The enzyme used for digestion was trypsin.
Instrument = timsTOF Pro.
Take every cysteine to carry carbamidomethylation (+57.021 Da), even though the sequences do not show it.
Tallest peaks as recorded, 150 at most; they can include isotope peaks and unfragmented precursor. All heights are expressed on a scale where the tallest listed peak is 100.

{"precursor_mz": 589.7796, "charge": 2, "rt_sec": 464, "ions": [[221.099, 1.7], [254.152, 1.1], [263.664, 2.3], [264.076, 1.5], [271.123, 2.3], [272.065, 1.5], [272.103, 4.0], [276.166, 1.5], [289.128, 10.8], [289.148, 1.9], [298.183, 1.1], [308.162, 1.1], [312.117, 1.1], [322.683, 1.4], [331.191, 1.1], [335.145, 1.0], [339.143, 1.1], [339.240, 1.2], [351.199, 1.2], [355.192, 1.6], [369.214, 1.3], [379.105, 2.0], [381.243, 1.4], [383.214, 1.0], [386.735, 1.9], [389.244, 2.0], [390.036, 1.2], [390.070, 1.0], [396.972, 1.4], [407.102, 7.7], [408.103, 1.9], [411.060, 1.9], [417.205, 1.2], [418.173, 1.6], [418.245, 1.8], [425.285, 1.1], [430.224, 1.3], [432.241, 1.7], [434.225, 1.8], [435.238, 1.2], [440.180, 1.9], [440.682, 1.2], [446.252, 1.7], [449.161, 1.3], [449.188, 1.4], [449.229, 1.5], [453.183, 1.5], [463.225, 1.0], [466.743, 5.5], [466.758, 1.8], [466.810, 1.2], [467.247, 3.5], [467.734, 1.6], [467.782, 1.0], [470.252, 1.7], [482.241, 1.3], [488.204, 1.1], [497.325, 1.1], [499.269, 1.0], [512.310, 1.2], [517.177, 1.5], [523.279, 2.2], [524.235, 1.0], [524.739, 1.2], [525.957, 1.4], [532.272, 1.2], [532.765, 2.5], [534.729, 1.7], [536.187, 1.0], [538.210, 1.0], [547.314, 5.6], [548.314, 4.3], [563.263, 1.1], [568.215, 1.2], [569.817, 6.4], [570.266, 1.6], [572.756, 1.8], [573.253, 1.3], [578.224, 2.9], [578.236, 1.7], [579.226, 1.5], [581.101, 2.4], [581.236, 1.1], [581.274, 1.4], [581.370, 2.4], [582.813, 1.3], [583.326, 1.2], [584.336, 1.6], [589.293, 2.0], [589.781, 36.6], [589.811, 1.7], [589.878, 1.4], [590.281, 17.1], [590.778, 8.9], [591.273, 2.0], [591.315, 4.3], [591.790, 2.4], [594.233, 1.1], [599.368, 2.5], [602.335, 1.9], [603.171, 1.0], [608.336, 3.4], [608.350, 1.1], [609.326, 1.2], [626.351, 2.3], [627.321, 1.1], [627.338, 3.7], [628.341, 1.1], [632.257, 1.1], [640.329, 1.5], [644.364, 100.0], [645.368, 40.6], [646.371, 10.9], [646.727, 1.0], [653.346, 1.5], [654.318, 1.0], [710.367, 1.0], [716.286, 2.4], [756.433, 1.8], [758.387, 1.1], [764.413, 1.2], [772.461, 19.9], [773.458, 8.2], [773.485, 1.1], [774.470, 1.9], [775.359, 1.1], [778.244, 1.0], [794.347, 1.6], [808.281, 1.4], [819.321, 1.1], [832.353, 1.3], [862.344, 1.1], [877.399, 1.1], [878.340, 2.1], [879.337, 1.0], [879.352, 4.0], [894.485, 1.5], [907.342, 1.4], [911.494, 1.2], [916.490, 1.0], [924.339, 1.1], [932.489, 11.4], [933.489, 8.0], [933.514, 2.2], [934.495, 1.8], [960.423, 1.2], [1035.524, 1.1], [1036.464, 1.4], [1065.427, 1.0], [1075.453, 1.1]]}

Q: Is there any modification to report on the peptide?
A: No, there is none to report.

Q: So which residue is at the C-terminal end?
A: R = arginine.

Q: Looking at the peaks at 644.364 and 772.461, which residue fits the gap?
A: They sit 128.097 apart, and that matches lysine (K) (residue mass 128.095).

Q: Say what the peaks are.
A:
- 276.166: y2
- 289.128: int CK
- 322.683: y6++
- 379.105: a3
- 386.735: y7++
- 407.102: b3
- 408.103: b3 iso1
- 417.205: y4-NH3
- 434.225: y4
- 466.758: y8++
- 499.269: int CKPL
- 517.177: b4-H2O
- 532.272: y9++
- 547.314: y5
- 581.274: precursor-NH3++
- 589.781: precursor++
- 590.281: precursor++ iso1
- 590.778: precursor++ iso2
- 626.351: y6-H2O
- 627.338: y6-NH3
- 628.341: y6-NH3 iso1
- 632.257: b5
- 644.364: y6
- 645.368: y6 iso1
- 646.371: y6 iso2
- 772.461: y7
- 773.458: y7 iso1
- 832.353: b7
- 932.489: y8
- 933.489: y8 iso1
- 934.495: y8 iso2

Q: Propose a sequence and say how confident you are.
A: DMCKPLSATR 99%

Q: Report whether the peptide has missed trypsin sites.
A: None were missed.

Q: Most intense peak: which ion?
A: Ion y6 is the peak at m/z 644.364: the last 6 residues (PLSATR), charge 1+.